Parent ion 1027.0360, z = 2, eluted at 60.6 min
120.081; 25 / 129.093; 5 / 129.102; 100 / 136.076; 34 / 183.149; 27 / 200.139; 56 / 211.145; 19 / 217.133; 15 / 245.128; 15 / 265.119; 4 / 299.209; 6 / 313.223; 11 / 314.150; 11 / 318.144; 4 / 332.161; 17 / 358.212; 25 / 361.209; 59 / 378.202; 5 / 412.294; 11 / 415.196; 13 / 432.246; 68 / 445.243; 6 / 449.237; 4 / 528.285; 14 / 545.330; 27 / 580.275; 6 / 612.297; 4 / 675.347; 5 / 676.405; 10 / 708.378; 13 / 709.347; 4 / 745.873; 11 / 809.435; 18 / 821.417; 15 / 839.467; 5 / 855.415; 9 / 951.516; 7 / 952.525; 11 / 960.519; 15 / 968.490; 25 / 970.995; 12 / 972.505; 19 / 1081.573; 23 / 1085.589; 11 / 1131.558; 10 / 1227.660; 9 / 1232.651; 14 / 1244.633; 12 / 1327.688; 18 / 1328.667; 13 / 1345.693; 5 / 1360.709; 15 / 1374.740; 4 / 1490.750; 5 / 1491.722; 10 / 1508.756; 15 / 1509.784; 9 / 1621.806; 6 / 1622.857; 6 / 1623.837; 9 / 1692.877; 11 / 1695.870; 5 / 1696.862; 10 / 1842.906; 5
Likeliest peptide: IPFSTFQFLYTYIAKVD
Probability correct: 90%
Other possibilities: PIFSTFQFLYTYIAKVD (confidence 10%)
Two adjacent residues could be the other way round.
Mods: none; Calculated monoisotopic mass: 2052.0608 Da; Error: -1.6 ppm; Residues whose order the peaks leave open: I1-P2, T5-F6, K15-V16
Explained peaks under the best match:
mz,ion
120.081,imm F
136.076,imm Y
183.149,a2
200.139,int. AK
211.145,b2
217.133,int. PF-CO
245.128,int. PF
265.119,int. YT
299.209,int. AKV
313.223,int. IAK
314.150,int. PFS-H2O
332.161,int. PFS
358.212,b3
361.209,y3
378.202,int. LYT
412.294,int. IAKV
432.246,y4
445.243,b4
449.237,int. TYIA
528.285,b5-H2O
545.330,y5
580.275,int. PFSTF
675.347,b6-H2O
745.873,y12-NH3 2+
809.435,y7
821.417,b7
951.516,b16-H2O 2+
960.519,b16 2+
968.490,b8
972.505,y8
1081.573,b9
1085.589,y9
1232.651,y10
1244.633,b10
1327.688,b11-H2O
1328.667,b11-NH3
1345.693,b11
1360.709,y11
1490.750,b12-H2O
1491.722,b12-NH3
1508.756,b12
1621.806,b13
1692.877,b14
1695.870,y14
1696.862,y14 M+1
1842.906,y15

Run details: Sample organism: Homo sapiens. Precursors were fragmented using HCD.